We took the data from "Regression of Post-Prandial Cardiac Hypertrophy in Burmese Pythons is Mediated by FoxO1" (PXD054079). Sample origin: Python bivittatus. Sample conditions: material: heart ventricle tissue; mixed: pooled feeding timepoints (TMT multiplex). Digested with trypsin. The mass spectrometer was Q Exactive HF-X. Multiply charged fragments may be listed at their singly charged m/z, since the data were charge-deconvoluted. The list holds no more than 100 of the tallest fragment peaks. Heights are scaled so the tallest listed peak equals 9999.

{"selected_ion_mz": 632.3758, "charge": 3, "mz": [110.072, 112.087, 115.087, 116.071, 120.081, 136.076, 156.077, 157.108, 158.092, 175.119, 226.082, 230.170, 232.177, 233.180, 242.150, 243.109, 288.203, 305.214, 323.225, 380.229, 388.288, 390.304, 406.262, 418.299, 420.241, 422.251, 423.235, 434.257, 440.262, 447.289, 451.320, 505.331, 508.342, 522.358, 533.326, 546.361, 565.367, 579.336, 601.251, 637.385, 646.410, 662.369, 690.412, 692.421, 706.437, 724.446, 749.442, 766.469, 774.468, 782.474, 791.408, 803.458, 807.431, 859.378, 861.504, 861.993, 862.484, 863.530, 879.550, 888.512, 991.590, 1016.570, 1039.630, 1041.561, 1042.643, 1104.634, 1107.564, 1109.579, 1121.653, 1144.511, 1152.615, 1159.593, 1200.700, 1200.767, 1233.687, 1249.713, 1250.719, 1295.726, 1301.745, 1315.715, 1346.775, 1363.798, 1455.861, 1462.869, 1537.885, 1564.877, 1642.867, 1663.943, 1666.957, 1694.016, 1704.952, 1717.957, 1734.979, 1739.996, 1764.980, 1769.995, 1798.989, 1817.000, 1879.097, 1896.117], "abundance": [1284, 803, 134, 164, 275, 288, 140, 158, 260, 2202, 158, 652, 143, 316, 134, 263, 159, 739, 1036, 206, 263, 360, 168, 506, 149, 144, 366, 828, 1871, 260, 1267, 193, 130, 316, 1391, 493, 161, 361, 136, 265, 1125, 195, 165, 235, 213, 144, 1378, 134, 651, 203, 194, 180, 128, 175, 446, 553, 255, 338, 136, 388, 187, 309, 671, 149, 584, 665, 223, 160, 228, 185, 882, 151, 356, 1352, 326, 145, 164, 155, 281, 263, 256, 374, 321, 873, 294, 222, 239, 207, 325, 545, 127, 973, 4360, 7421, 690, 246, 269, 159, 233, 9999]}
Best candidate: (tmtpro)-EVLQNQLGIRPPAR 99%
PTMs: a TMTpro tag on the N-terminus | Monoisotopic mass: 1894.1073 Da | Precursor mass error: -0.9 ppm | Bonds covered: 9 of 13 | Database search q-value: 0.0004 | Protein's organism: Python bivittatus | Measured neutral mass: 1894.106 Da
Fragment annotation:
ion	m/z
y1	175.119
y4	440.262
y7	766.469
y8	879.550
y10	1121.653
y11	1249.713
b1	434.257
b2	533.326
b3	646.410
b4	774.468
b5	888.512
b6	1016.570
b10	1455.861
y1-18	157.108
y1-17	158.092
y4-18	422.251
y4-17	423.235
y5-17	579.336
y6-17	692.421
y7-17	749.442
y10-17	1104.634
a1	406.262
a2	505.331
immonium R-17	112.087
tag ion	305.214
y11+i	1250.719